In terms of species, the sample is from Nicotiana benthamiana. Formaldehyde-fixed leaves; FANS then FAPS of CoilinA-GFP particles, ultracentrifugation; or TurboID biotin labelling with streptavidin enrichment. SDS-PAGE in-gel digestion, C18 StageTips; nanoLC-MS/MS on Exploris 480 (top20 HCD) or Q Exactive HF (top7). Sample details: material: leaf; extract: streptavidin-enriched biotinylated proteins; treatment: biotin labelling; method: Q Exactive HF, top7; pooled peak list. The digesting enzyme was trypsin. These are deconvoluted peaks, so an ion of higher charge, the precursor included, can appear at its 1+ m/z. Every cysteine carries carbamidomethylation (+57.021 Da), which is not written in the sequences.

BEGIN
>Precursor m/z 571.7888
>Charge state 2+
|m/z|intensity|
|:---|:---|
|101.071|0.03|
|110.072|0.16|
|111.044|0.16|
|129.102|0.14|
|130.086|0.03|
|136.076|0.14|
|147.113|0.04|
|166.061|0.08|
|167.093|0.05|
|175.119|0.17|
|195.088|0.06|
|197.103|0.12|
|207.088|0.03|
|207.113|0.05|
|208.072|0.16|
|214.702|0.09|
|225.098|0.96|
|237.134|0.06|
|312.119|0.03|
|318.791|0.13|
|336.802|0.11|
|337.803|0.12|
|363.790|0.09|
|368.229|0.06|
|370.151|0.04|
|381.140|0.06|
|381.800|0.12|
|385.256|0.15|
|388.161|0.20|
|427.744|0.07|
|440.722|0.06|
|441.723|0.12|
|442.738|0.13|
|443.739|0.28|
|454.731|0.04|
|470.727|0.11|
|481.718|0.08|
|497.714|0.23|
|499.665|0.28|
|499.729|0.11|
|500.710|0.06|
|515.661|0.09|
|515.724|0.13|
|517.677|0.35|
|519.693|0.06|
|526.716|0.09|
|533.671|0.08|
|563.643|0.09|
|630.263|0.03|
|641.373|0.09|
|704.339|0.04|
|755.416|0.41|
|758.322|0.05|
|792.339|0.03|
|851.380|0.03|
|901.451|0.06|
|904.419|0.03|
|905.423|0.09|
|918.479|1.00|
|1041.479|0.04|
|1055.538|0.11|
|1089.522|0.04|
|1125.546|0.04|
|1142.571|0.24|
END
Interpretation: SHYNQQPLR (confidence 99%)
PTMs: none
Calculated monoisotopic mass: 1141.5629 Da
Precursor mass error: +0.2 ppm
Explained intensity: 48%
Bonds covered: 7 of 8
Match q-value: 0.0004
Neutral mass: 1141.563 Da
Order not fixed by the main ion series: P7-L8
Peak labels: immonium Q at 101.071, immonium H at 110.072, immonium Y at 136.076, y1 at 175.119, a2 at 197.103, b2-H2O at 207.088, b2 at 225.098, y3-NH3 at 368.229, b3-H2O at 370.151, y3 at 385.256, b3 at 388.161, b5 at 630.263, y5 at 641.373, y6 at 755.416, b6 at 758.322, y7-NH3 at 901.451, y7 at 918.479, y8 at 1055.538, p at 1142.571